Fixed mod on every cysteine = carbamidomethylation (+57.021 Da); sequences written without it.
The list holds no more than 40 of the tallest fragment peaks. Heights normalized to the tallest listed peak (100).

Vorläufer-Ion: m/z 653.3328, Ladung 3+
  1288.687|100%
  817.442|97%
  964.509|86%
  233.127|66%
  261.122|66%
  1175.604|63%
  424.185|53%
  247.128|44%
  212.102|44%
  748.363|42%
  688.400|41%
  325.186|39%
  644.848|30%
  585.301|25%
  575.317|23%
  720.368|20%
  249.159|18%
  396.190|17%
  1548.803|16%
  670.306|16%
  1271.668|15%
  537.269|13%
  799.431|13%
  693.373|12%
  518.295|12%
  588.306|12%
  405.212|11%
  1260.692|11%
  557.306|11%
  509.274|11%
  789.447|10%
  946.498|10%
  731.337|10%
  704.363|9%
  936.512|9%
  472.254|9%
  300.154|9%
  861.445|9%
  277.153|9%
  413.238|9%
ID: KFELGLEFPNLPYYID
Est. probability: 99%
PTMs: none | Formula: C96H136N18O26 | Monoisotopic mass: 1956.9873 Da | Error: -5.5 ppm | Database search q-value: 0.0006 | Source protein: Glutathione S-transferase class-mu 26 kDa isozyme (P08515) | Position in protein: 45-60 | Precursor neutral mass: 1956.977 Da
Annotated peaks:
  1288.687|100% <b_11>
  817.442|97% <b_7>
  964.509|86% <b_8>
  233.127|66% <internal-PY-CO>
  261.122|66% <internal-PY>
  1175.604|63% <b_10>
  424.185|53% <internal-PYY>
  247.128|44% <y_2>
  212.102|44% <internal-PN>
  748.363|42% <internal-PNLPYY>
  688.400|41% <b_6>
  325.186|39% <internal-PNL>
  644.848|30% <b_11^2+>
  585.301|25% <internal-PNLPY>
  575.317|23% <b_5>
  720.368|20% <none>
  249.159|18% <internal-YI-CO>
  396.190|17% <none>
  1548.803|16% <b_13>
  670.306|16% <y_5>
  1271.668|15% <b_11-NH3>
  537.269|13% <internal-LPYY>
  799.431|13% <b_7-H2O>
  693.373|12% <b_12^2+>
  518.295|12% <b_4>
  588.306|12% <b_10^2+>
  405.212|11% <b_3>
  1260.692|11% <a_11>
  557.306|11% <b_5-H2O>
  509.274|11% <none>
  789.447|10% <a_7>
  946.498|10% <b_8-H2O>
  731.337|10% <none>
  704.363|9% <none>
  936.512|9% <a_8>
  472.254|9% <internal-FPNL>
  300.154|9% <internal-ELG>
  861.445|9% <none>
  277.153|9% <internal-YI>
  413.238|9% <internal-ELGL>

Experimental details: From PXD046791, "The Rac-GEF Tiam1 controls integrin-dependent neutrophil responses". Organism: Mus musculus. Proteolysis was carried out with trypsin. The fragmentation method was HCD, and the measurements were made on Orbitrap Fusion Lumos.